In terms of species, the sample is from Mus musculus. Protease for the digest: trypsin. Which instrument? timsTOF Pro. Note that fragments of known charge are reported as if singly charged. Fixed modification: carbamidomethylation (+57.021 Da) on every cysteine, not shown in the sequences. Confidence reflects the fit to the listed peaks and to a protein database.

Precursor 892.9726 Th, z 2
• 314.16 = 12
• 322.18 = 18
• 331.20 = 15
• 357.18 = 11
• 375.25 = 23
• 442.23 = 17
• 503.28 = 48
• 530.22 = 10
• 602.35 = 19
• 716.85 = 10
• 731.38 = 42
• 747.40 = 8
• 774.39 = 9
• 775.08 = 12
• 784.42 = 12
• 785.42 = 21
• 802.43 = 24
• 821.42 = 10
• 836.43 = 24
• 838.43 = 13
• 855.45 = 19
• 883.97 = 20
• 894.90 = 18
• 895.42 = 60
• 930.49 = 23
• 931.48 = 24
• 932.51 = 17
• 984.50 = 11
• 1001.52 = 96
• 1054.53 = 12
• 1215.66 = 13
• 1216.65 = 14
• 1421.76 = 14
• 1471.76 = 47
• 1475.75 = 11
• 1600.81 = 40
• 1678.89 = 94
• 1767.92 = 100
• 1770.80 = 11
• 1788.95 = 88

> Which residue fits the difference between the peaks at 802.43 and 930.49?
A difference of 128.06 is observed; it matches glutamine (Q), residue mass 128.06.

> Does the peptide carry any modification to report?
Yes, the peptide is modified: hydroxyisobutyrylation on K6.

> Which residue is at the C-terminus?
Residue: lysine (K).

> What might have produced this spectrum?
IAEQQK(hib)AQAEVEGLGK, 0.90

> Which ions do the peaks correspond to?
m/z 1001.52: y10
m/z 503.28: y5
m/z 1471.76: y13
m/z 731.38: y7
m/z 1600.81: y14
m/z 931.48: y9 M+1
m/z 836.43: y15++
m/z 802.43: y8
m/z 930.49: y9
m/z 883.97: precursor-H2O++
m/z 602.35: y6
m/z 855.45: b7
m/z 442.23: b4
m/z 1215.66: y11
m/z 838.43: b7-NH3
m/z 784.42: b6
m/z 984.50: y10-NH3

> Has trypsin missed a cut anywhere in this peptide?
None present.

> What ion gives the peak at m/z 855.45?
m/z 855.45, ion b7, the first 7 residues (IAEQQKA), charge 1+.

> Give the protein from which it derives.
Plectin (Plec, Q9QXS1), residues 1168 to 1183.